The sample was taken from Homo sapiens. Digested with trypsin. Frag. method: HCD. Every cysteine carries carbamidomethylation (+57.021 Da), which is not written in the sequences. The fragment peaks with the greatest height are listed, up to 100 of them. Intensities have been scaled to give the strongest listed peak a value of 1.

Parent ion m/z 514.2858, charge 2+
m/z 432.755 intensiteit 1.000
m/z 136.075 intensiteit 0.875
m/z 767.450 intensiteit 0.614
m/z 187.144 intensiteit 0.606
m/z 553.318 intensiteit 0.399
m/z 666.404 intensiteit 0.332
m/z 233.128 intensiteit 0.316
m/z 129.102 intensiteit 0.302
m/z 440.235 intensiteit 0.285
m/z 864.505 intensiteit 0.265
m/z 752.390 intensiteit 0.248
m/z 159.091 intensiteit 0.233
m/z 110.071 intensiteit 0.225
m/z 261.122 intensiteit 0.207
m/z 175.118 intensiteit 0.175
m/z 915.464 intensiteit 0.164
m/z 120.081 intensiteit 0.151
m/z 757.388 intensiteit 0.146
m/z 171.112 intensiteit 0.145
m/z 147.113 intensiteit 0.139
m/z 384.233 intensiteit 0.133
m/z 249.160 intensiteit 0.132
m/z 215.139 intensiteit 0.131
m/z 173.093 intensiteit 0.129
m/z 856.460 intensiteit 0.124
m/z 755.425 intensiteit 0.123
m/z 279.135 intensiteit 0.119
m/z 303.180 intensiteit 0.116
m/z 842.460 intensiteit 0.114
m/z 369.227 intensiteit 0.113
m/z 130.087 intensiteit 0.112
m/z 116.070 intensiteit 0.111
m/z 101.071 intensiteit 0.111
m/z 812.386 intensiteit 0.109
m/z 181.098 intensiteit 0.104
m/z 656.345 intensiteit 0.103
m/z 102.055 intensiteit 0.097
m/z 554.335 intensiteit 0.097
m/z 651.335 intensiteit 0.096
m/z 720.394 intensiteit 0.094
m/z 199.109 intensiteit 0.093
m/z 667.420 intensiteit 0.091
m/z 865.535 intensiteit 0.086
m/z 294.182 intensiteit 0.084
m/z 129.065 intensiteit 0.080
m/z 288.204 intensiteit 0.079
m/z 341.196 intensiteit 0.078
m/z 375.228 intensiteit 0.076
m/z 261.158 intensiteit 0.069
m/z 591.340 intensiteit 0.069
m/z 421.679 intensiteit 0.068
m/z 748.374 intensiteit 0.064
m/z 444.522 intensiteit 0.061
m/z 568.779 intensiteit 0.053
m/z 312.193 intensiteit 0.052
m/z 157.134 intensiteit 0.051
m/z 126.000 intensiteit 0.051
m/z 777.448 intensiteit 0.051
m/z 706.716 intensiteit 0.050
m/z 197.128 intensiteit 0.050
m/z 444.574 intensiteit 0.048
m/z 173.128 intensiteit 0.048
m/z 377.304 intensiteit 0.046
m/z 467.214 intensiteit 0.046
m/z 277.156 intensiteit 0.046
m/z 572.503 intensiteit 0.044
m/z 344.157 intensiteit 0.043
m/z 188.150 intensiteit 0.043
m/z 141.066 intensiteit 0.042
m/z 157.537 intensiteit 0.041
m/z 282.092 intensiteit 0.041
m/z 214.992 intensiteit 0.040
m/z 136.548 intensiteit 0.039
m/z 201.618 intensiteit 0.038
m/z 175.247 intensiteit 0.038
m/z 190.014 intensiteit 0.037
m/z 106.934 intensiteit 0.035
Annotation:
175.118 → y1
303.180 → y2
440.235 → y3
553.318 → y4
666.404 → y5
767.450 → y6
384.233 → y6++
864.505 → y7
432.755 → y7++
261.122 → b2
344.157 → b3-H2O
233.128 → a2
171.112 → internal-PT-CO
181.098 → internal-PT-H2O
187.144 → internal-TL-CO
197.128 → internal-TL-H2O
199.109 → internal-PT
215.139 → internal-TL
294.182 → internal-PTL-H2O
312.193 → internal-PTL
101.071 → imm. Q
110.071 → imm. H
136.075 → imm. Y
Likeliest peptide: YPTLLHQR [0.99]
Modifications: none | Elemental formula: C47H74N14O12 | Theoretical neutral mass: 1026.5611 Da | From protein: Lysophospholipase D GDPD1 (GDPD1, Q8N9F7) | Residues: 26-33 | Order not fixed by the main ion series: none